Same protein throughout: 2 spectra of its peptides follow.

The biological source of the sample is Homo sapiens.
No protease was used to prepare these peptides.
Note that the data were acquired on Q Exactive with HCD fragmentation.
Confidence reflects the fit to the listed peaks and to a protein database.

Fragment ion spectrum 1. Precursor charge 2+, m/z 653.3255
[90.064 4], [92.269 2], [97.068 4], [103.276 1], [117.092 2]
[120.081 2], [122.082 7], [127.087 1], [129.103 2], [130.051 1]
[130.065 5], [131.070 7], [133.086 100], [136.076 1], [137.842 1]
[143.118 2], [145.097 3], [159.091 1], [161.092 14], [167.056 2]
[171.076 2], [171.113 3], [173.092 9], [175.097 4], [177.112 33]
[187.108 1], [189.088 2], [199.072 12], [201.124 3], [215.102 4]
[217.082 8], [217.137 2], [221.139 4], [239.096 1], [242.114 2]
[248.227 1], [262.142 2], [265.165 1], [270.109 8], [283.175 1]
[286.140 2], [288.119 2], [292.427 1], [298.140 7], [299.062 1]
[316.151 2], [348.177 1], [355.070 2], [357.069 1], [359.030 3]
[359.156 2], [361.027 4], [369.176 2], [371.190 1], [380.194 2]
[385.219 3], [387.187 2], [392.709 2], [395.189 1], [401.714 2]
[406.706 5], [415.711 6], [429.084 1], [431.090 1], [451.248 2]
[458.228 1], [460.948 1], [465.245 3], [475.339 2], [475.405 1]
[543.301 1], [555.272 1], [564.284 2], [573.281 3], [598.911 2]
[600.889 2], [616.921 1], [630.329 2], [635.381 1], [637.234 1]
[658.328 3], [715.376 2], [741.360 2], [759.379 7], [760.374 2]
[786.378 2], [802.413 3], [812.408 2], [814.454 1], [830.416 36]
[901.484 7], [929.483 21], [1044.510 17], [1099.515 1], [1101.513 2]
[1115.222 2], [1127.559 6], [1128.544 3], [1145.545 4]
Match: DLRSWTAVDTAA 0.99
Explained peaks: 159.091 (imm. W) | 161.092 (y2) | 201.124 (a2) | 262.142 (y3) | 270.109 (int. DTA-H2O) | 286.140 (int. AVD) | 288.119 (int. DTA) | 298.140 (int. VDT-H2O) | 316.151 (int. VDT) | 359.156 (y4-H2O) | 371.190 (b6-H2O^2+) | 380.194 (b6^2+) | 385.219 (b3) | 387.187 (int. TAVD) | 406.706 (b7-H2O^2+) | 415.711 (b7^2+) | 458.228 (y5-H2O) | 465.245 (b8^2+) | 543.301 (int. LRSW) | 573.281 (b10^2+) | 658.328 (b5) | 759.379 (b6) | 812.408 (b7-H2O) | 830.416 (b7) | 901.484 (a8) | 929.483 (b8) | 1044.510 (b9)

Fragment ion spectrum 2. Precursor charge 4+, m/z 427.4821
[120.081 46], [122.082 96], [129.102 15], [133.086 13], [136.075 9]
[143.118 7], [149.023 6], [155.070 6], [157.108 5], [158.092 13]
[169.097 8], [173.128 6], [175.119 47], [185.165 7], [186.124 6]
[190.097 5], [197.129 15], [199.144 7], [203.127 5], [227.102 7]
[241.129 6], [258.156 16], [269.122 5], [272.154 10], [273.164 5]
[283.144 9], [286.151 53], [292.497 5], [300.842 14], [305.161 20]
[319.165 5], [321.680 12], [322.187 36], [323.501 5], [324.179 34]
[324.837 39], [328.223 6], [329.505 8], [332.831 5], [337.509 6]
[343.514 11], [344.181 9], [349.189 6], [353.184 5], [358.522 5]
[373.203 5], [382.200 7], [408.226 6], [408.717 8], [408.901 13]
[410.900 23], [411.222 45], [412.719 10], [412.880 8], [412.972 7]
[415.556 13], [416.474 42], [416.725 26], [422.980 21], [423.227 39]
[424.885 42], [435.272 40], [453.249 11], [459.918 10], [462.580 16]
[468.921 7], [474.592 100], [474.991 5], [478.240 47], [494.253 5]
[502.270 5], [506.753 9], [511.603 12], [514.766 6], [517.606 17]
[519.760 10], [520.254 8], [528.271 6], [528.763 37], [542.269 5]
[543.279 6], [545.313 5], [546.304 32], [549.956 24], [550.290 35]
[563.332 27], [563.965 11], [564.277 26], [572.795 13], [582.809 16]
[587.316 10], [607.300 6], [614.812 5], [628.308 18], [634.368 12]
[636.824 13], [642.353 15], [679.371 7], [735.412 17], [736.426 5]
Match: RETRSARDTAQIFR 0.99
Explained peaks: 120.081 (imm. F) | 157.108 (y1-H2O) | 158.092 (y1-NH3) | 175.119 (y1) | 258.156 (a2) | 269.122 (b2-NH3) | 272.154 (b4^2+) | 286.151 (b2) | 305.161 (y2-NH3) | 322.187 (y2) | 324.837 (b8^3+) | 358.522 (b9^3+) | 382.200 (b10^3+) | 422.980 (precursor-H2O^4+) | 423.227 (precursor-NH3^4+) | 424.885 (b11^3+) | 435.272 (y3) | 462.580 (b12^3+) | 474.592 (y12^3+) | 478.240 (b8-NH3^2+) | 511.603 (b13^3+) | 517.606 (y13^3+) | 528.271 (b9-H2O^2+) | 528.763 (b9-NH3^2+) | 546.304 (y4-NH3) | 563.332 (y4) | 564.277 (b10-NH3^2+) | 572.795 (b10^2+) | 582.809 (y10^2+) | 628.308 (b11-NH3^2+) | 634.368 (y5) | 636.824 (b11^2+) | 735.412 (y6)

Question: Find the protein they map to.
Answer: HLA class I histocompatibility antigen, alpha chain E (HLA-E, P13747).

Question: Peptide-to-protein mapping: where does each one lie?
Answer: RETRSARDTAQIFR (83-96), DLRSWTAVDTAA (150-161).

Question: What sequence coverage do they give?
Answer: Residues covered: 26; residues in the protein: 358; coverage: 7%.